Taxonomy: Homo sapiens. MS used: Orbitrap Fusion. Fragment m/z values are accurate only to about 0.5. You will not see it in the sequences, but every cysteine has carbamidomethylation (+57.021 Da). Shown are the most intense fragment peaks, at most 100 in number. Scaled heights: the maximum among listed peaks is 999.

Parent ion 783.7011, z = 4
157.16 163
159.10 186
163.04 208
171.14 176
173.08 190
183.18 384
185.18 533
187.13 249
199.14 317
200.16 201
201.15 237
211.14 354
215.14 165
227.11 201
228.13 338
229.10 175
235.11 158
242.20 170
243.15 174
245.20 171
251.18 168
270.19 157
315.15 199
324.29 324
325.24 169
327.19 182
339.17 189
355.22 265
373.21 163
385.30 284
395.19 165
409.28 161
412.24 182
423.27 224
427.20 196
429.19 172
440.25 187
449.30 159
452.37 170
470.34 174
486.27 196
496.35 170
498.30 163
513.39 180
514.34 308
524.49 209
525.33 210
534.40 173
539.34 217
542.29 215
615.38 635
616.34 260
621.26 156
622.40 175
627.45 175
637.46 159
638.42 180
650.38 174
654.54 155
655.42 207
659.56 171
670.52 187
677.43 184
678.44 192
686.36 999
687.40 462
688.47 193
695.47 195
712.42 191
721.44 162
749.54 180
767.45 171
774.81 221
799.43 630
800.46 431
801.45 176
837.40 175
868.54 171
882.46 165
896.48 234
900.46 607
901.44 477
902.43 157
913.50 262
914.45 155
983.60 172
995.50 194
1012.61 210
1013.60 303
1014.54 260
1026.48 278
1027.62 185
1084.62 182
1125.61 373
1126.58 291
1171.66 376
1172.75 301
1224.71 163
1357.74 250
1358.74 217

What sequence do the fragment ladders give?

The precursor at m/z 783.7011, charge 4+, has a neutral mass of 3130.775 Da.

Take water plus a proton (19.018) as the start and read the y series from the C-terminus:
y? 185.18: +166.16 = residues left unassigned
y? 385.30: +200.12 = possibly A + E, or L/I + S, or T + V (order not shown)
y? 514.34: +129.04 = E
y? 615.38: +101.04 = T
y? 686.36: +70.98 = A
y? 799.43: +113.07 = L/I
y? 900.46: +101.03 = T
y? 1013.60: +113.14 = L/I
y? 1084.62: +71.02 = A
y? 1171.66: +87.04 = S
y? 1357.74: +186.08 = possibly W, or A + D, or E + G, or S + V (order not shown)
Subtract the last y ion from the whole peptide (MH+): 1774.04 = residues left unassigned

Take a proton (1.007) as the start and read the b series from the N-terminus:
b? 228.13: +227.12 = possibly A + R, or K/Q + V, or L/I + N (order not shown)
b? 315.15: +87.02 = S
b? 429.19: +114.04 = N
b? 542.29: +113.10 = L/I
b? 655.42: +113.13 = L/I
b? 913.50: +258.08 = maybe E + E
b? 1026.48: +112.98 = L/I
b? 1125.61: +99.13 = V
b? 1224.71: +99.10 = V

The complement of y 1357.74 lies 550.34 from b 1224.71: residues left unassigned

So far the sequence reads (227.12 Da)SNLL(258.08 Da)LVV(550.34 Da)(186.08 Da)SALTLATE(200.12 Da)(166.16 Da), with masses in place of the unread parts. Read L as L or I.

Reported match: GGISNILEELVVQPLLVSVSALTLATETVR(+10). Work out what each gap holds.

GGI weighs 227.127, for the gap of 227.12.
EE weighs 258.085, for the gap of 258.08.
QPLLV weighs 550.348, for the gap of 550.34.
SV weighs 186.100, for the gap of 186.08.
TV weighs 200.116, for the gap of 200.12.
R(+10) weighs 166.109, for the gap of 166.16.
Whole peptide: calculated 3130.773 Da, measured 3130.775.

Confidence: 0.99
Explained peaks:
  686.36 y6
  615.38 y5
  799.43 y7
  900.46 y8
  185.18 y1
  687.40 y6 M+1
  1171.66 y11
  1125.61 b11
  228.13 b3
  514.34 y4
  1013.60 y9
  1172.75 y11 M+1
  1126.58 b11 M+1
  385.30 y3
  1026.48 b10
  913.50 b9
  616.34 y5 M+1
  1357.74 y13
  896.48 b9-NH3
  1358.74 y13 M+1
  542.29 b6
  655.42 b7
  315.15 b4
  1027.62 b10 M+1
  1084.62 y10
  429.19 b5
  882.46 y8-H2O
  1224.71 b12
  914.45 b9 M+1